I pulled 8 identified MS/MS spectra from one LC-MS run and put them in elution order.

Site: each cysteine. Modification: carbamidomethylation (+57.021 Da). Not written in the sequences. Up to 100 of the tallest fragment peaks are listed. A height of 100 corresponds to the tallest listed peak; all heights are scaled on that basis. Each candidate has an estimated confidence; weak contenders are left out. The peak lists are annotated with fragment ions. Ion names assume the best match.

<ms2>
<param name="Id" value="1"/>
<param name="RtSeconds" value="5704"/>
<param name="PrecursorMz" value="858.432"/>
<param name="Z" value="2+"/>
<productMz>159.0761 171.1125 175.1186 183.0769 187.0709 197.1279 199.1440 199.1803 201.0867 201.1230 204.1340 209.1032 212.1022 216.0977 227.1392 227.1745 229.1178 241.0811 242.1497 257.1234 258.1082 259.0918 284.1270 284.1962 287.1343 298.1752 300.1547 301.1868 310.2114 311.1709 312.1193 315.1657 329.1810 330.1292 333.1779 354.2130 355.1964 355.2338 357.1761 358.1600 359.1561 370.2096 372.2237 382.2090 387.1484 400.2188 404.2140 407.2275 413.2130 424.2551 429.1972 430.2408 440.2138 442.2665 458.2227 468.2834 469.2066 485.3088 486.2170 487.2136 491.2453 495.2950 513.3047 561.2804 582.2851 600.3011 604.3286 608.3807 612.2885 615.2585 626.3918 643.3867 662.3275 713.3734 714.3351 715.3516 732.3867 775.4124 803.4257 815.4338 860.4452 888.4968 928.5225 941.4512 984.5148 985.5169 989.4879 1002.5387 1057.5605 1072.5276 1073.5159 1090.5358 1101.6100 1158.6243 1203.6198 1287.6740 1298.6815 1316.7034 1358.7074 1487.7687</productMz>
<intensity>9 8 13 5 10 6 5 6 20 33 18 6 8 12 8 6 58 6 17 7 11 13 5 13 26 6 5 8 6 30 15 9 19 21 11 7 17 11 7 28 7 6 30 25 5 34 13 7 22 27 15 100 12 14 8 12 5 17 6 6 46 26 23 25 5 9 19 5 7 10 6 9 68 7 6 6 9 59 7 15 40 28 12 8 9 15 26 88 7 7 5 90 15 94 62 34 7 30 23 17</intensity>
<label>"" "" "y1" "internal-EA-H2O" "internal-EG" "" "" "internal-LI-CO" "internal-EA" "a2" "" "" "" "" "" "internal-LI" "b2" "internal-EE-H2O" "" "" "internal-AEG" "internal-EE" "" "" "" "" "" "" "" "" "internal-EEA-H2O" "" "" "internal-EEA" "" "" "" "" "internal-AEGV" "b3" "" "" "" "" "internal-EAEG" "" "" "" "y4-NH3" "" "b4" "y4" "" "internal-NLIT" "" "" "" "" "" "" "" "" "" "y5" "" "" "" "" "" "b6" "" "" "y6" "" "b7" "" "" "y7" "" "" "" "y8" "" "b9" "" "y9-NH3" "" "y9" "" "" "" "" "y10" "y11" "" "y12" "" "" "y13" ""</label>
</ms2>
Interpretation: VEEAEGVNLITMPGTR
ID confidence: 99%
Alternatives: none
Theoretical neutral mass: 1714.8560 Da
Intensity explained: 47%
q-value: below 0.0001
Species: Ruegeria pomeroyi
Residues the ladder does not order: V1-E2, P13-T15
Further peaks fit a co-eluting peptide: ASAGLLITEGAQISAEGK (2+, m/z 858.46): 159.08 b2, 204.13 y2, 287.13 b4, 333.18 y3, 400.22 b5, 404.21 y4, 491.25 y5, 513.30 b6, 604.33 y6, 732.39 y7, 803.43 y8, 860.45 y9, 989.49 y10, 1090.54 y11, 1203.62 y12, 1316.70 y13

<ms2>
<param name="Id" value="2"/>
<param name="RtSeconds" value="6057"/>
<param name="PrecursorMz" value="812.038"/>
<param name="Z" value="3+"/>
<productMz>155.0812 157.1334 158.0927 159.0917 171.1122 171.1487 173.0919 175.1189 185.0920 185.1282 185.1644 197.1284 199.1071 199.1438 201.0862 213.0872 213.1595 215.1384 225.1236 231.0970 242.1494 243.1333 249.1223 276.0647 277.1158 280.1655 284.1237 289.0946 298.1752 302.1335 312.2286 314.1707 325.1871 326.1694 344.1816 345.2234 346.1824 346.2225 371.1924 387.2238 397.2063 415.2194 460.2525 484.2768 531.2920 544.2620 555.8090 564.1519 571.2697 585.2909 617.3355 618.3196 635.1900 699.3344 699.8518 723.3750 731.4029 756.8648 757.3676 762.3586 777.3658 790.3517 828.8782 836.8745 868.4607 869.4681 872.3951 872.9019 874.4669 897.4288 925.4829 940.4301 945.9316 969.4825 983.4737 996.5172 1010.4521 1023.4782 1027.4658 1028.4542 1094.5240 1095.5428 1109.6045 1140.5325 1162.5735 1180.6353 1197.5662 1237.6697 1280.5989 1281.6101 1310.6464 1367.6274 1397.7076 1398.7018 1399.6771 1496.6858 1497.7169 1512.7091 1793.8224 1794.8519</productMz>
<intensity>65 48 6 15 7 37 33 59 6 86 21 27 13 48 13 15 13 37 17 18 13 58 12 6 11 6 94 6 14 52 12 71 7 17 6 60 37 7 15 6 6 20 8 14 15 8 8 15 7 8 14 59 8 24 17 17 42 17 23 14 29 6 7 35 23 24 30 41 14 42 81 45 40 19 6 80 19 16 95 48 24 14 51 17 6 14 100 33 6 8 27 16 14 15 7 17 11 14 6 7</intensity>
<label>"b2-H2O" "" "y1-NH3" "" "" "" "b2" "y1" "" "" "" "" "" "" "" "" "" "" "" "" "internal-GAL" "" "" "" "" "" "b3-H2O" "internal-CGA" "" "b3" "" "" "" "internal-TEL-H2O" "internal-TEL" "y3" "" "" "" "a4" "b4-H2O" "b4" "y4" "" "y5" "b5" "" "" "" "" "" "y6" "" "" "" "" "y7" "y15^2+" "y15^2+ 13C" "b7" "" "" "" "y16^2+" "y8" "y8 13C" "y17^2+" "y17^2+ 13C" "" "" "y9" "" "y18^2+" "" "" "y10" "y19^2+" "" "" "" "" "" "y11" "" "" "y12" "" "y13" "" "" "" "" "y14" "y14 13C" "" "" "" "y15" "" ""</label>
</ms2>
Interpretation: ATELEFACDCGALAGHLSADAVR
ID confidence: 99%
Alternatives: none
Theoretical neutral mass: 2433.1053 Da
Intensity explained: 45%
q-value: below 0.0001
Species: Ruegeria pomeroyi
Residues the ladder does not order: A1-T2, A21-V22
Further peaks fit a co-eluting peptide: ALEIGLSYCSAIGGGR (2+, m/z 812.41): 185.13 b2, 314.17 b3, 346.18 y4, 484.28 b5, 617.34 y7, 777.37 y8, 940.43 y9, 1027.47 y10, 1094.52 b10, 1197.57 y12, 1310.65 y13

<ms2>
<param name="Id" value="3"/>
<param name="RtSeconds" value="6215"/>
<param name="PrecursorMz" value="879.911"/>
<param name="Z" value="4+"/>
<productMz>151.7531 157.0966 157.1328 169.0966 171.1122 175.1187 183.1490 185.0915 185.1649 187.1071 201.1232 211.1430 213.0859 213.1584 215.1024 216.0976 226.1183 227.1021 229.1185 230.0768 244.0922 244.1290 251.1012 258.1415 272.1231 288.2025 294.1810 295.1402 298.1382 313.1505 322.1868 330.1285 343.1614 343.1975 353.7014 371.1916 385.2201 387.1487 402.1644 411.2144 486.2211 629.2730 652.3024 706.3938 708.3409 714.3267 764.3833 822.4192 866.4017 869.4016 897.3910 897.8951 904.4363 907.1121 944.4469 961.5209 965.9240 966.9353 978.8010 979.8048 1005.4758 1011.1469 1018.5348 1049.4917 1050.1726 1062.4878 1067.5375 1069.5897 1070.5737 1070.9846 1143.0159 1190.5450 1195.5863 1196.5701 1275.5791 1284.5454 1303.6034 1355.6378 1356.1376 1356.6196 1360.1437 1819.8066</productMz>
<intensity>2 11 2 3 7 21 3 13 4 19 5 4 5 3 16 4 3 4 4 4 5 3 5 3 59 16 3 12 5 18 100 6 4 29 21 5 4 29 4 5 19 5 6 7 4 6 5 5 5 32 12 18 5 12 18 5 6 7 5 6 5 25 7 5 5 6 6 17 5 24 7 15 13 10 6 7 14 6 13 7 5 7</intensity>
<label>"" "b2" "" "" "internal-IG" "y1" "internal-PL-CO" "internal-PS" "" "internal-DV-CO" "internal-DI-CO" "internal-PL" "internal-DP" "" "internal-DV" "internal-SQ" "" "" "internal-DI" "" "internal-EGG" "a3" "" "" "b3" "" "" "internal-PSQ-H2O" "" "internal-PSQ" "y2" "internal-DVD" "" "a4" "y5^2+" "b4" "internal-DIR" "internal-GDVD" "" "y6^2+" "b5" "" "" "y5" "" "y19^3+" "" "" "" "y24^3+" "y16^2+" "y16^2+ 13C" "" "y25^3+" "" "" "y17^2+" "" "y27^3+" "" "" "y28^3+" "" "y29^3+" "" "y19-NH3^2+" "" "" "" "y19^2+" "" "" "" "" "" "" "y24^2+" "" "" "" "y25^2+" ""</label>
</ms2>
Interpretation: VGDVDPSQIGGLTHPLHGAEGGNGEWDDIRDFR
ID confidence: 90%
Alternatives: none
Theoretical neutral mass: 3515.6454 Da
Intensity explained: 69%
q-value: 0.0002
Species: Ruegeria pomeroyi
Residues the ladder does not order: V1-G2, S7-Q8, G10-H14, P15-L16, G18-D27, I29-D31

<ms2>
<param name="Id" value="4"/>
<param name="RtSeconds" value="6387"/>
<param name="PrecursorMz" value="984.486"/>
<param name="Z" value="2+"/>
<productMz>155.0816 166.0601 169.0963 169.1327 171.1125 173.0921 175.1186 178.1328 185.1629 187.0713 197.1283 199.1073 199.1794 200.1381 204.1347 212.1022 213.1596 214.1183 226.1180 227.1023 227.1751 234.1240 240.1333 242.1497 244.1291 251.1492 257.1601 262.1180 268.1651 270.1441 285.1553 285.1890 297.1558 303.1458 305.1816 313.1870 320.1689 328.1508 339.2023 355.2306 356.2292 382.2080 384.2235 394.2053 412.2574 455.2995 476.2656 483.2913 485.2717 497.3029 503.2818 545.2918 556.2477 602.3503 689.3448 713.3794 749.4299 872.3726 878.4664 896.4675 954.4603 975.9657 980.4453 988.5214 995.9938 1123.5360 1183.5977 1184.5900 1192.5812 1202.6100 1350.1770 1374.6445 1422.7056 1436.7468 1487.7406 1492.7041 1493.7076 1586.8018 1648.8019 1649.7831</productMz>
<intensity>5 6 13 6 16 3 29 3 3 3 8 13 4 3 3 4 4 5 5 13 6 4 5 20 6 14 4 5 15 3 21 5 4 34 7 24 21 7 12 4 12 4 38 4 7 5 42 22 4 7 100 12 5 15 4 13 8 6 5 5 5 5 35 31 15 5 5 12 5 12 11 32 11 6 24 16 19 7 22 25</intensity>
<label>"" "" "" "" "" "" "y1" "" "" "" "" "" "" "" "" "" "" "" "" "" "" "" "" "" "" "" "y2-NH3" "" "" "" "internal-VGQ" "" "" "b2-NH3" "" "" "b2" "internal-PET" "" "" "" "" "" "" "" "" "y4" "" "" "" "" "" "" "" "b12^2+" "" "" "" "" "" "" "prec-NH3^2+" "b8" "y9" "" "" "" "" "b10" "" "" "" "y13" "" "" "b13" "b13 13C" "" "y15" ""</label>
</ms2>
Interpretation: YRPETFADLVGQDAMVR
ID confidence: 90%
Alternatives: none
Theoretical neutral mass: 1966.9571 Da
Intensity explained: 31%
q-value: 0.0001
Species: Ruegeria pomeroyi
Residues the ladder does not order: Y1-R2, P3-E4, T5-D8, L9-V10, G11-Q12, A14-V16

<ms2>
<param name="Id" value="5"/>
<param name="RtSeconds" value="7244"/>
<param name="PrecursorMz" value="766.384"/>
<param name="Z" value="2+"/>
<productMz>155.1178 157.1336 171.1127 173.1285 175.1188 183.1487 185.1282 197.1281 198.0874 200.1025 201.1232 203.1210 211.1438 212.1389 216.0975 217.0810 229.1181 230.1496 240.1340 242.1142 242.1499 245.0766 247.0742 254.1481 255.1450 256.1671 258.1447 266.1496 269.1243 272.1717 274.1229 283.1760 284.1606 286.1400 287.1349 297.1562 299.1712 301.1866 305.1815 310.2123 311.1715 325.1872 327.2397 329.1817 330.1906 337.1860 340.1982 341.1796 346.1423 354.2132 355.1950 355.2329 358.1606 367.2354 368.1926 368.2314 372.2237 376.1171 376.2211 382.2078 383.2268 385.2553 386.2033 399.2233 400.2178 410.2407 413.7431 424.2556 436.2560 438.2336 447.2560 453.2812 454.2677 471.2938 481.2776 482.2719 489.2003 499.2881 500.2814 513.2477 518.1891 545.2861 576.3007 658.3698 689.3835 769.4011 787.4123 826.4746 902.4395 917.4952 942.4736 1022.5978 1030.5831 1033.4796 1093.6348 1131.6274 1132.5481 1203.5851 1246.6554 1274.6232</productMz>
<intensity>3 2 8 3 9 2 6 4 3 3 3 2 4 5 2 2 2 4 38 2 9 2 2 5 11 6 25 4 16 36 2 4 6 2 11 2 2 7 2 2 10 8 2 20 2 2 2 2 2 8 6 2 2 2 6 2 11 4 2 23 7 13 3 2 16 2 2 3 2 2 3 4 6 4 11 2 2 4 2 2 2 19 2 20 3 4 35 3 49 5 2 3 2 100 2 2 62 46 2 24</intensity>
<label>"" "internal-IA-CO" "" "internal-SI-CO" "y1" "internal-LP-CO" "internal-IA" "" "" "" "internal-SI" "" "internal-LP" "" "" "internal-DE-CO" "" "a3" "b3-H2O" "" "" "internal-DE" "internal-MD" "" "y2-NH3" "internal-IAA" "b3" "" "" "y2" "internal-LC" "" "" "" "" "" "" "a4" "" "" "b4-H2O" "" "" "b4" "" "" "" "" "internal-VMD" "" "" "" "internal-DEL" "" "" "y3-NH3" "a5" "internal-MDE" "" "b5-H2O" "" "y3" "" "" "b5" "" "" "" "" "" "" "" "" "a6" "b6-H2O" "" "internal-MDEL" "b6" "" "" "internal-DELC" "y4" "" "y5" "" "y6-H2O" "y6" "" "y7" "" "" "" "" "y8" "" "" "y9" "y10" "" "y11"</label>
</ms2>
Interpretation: GSIAAVMDELCLPR
ID confidence: 99%
Alternatives: none
Theoretical neutral mass: 1530.7534 Da
Intensity explained: 75%
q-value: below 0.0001
Species: Ruegeria pomeroyi
Residues the ladder does not order: G1-I3
Further peaks fit a co-eluting peptide: VAALLSGDVDFIAPVPPTDLKR (3+, m/z 765.43): 171.11 b2, 242.15 b3, 355.23 b4, 826.47 y7, 1022.60 y9, 1093.63 y10

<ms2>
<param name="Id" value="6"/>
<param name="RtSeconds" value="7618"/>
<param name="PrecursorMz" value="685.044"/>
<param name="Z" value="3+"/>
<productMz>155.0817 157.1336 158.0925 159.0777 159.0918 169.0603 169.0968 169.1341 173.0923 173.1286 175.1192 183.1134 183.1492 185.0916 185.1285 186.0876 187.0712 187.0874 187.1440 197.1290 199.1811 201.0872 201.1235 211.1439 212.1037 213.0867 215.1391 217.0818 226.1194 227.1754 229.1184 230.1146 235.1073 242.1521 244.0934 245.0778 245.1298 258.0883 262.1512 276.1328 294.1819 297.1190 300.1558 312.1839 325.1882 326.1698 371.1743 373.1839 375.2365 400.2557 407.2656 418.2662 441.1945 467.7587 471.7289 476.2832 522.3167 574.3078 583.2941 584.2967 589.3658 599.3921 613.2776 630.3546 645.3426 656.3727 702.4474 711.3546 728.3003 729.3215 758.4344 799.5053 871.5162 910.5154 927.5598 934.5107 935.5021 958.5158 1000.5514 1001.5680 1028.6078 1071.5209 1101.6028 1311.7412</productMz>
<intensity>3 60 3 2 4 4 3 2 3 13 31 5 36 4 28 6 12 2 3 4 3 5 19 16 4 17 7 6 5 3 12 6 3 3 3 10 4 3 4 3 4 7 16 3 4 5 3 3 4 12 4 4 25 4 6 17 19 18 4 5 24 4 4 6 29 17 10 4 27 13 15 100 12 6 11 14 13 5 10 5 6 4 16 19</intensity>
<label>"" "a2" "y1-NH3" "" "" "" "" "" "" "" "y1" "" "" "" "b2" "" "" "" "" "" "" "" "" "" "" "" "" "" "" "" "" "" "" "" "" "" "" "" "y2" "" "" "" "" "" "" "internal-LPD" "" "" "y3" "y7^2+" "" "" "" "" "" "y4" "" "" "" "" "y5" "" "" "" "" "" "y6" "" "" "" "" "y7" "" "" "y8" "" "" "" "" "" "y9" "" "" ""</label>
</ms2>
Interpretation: ALPDLDTADLTQPILTLSR
ID confidence: 99%
Alternatives: none
Theoretical neutral mass: 2052.1103 Da
Intensity explained: 35%
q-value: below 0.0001
Species: Ruegeria pomeroyi
Residues the ladder does not order: A1-L2, P3-L10
Further peaks fit a co-eluting peptide: ALDEQGEPLTELLAYVHR (3+, m/z 685.36): 300.16 b3, 574.31 y4, 645.34 y5, 758.43 y6, 871.52 y7, 1000.55 y8, 1101.60 y9, 1311.74 y11

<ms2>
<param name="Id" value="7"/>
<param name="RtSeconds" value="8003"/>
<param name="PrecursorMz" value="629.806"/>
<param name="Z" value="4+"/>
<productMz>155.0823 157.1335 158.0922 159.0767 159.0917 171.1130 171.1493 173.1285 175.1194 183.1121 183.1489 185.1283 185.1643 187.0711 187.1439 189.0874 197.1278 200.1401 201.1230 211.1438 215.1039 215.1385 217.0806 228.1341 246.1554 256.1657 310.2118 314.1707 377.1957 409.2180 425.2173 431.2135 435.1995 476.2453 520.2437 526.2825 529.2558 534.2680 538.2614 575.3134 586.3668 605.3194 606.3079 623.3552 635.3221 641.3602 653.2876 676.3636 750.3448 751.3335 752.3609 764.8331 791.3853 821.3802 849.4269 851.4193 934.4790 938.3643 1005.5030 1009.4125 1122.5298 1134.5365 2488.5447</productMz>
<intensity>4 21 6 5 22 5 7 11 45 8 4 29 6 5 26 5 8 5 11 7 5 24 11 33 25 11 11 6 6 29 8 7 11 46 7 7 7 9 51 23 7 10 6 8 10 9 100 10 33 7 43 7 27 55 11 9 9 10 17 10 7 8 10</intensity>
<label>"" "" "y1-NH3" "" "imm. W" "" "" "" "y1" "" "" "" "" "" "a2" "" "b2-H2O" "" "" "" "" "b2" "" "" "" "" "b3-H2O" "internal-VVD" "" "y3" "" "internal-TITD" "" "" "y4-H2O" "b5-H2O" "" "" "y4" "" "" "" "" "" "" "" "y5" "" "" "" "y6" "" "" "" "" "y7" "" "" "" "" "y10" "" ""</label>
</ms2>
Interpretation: ITITDLAGDGNHWAAEVVDESFR
ID confidence: 90%
Alternatives: none
Theoretical neutral mass: 2515.1979 Da
Intensity explained: 41%
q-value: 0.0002
Species: Ruegeria pomeroyi
Residues the ladder does not order: I1-T2, I3-W13, A14-E16, S21-F22
Further peaks fit a co-eluting peptide: IAAVTAGGIEALADTVMER (3+, m/z 630.00): 185.13 b2, 256.17 b3, 435.20 y3, 534.27 y4, 641.36 b8, 750.34 y6, 821.38 y7, 1005.50 y9, 1134.54 y10

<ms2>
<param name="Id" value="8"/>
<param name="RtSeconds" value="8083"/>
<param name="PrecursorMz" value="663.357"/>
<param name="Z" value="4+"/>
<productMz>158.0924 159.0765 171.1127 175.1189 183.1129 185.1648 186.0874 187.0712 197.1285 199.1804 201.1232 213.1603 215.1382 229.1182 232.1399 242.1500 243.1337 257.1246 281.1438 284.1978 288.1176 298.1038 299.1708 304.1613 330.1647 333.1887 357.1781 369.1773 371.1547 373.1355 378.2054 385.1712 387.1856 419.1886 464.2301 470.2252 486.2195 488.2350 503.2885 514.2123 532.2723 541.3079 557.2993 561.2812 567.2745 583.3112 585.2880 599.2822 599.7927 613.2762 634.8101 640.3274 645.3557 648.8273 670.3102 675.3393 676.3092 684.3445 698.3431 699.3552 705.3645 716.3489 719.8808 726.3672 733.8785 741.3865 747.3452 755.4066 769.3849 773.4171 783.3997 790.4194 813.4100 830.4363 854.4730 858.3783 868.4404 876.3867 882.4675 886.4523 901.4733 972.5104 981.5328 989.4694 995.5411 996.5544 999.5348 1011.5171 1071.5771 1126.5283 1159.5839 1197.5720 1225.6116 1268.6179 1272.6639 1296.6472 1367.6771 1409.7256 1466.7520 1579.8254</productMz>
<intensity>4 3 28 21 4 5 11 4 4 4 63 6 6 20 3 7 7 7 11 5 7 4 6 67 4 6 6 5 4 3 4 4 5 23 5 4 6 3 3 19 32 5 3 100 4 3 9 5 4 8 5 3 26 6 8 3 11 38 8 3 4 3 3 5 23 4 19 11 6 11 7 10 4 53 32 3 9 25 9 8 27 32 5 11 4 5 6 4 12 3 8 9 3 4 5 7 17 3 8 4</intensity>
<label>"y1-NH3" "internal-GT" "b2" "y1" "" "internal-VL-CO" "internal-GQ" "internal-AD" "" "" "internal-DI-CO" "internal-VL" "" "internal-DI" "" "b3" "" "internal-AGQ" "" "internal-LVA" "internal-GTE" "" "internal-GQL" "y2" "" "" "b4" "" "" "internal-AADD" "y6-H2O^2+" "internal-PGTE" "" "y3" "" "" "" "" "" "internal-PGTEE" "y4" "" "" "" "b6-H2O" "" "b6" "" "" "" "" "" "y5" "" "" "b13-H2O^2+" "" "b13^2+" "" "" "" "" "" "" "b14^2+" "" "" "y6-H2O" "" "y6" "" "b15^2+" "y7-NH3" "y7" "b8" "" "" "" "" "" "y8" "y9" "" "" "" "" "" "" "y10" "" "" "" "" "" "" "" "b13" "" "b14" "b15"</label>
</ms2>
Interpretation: VAADDILRPGTEEVLVAAGQLIDER
ID confidence: 99%
Alternatives: none
Theoretical neutral mass: 2649.3974 Da
Intensity explained: 60%
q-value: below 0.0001
Species: Ruegeria pomeroyi
Residues the ladder does not order: V1-A2, D5-I6, L7-R8, P9-E13

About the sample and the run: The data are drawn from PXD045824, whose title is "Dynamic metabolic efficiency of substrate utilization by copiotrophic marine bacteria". Organisms in this study: Alteromonas macleodii and Ruegeria pomeroyi DSS-3. Proteins were digested with trypsin. MS instrument: Orbitrap Fusion.